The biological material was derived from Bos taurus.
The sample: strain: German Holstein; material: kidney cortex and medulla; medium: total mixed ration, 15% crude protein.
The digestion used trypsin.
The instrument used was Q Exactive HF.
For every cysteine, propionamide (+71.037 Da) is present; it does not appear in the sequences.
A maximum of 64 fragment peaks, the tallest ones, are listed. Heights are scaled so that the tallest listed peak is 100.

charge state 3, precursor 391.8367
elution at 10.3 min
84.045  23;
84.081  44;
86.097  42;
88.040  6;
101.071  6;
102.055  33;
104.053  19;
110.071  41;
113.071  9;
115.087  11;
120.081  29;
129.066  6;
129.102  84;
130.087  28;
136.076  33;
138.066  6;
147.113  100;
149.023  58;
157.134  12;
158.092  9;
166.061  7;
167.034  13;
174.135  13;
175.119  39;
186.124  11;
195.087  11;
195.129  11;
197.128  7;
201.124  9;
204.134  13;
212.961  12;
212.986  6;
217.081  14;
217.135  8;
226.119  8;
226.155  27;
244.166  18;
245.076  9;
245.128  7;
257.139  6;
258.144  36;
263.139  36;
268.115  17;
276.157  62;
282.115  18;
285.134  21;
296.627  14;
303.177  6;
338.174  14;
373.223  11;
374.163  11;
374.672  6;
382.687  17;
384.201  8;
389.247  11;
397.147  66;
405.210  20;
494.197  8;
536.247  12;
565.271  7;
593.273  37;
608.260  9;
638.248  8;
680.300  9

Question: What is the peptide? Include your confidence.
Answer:
1. HGSDPSGMETR | almost certain

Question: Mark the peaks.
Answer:
* 397.15 = b4
* 110.07 = Imm-H
* 175.12 = y1
* 593.27 = y5
* 102.06 = Imm-E
* 84.05 = Imm-E-H2O
* 405.21 = y3
* 104.05 = Imm-M
* 282.12 = b3
* 536.25 = y4
* 195.09 = b2
* 158.09 = y1-NH3
* 680.30 = y6
* 638.25 = b7
* 494.20 = b5
* 88.04 = Imm-D

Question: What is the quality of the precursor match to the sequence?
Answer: Computed m/z 391.8366, giving +0.2 ppm error.

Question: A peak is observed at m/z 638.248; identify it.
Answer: The peak at m/z 638.248 is assigned to b7, which represents the first 7 residues (HGSDPSG), charge 1+.

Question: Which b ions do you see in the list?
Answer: b2, b3, b4, b5 and b7.